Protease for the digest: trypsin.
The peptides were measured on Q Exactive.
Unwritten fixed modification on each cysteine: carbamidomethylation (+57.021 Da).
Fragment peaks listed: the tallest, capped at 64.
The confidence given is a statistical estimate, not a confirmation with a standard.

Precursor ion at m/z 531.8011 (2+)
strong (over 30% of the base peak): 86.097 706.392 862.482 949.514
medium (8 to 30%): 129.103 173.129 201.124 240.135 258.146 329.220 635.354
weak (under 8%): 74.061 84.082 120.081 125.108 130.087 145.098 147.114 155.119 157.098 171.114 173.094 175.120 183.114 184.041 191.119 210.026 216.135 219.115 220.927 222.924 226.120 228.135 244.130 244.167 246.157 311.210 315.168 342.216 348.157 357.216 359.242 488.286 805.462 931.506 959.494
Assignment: ISGVAFELAR - 99%
Modifications: none; Elemental formula: C48H79N13O14; Calculated mass: 1061.5869 Da; Error: +0.7 ppm; Matched intensity: 92%
Labelled peaks: y1 175.12, y2 246.16, y3 359.24, y4 488.29, y5 635.35, y6 706.39, y7 805.46, y8 862.48, y9 949.51, b2 201.12, b3 258.15, b4 357.22, y3-NH3 342.22, y9-H2O 931.51, b2-H2O 183.11, b3-H2O 240.14, a2 173.13, a4 329.22, internal GV-CO 129.10, internal GV 157.10, internal VA 171.11, internal AF-CO 191.12, internal AF 219.12, internal SGV-H2O 226.12, internal GVA 228.14, internal SGV 244.13, internal SGVA 315.17, internal AFE 348.16, immonium L/I 86.10, immonium F 120.08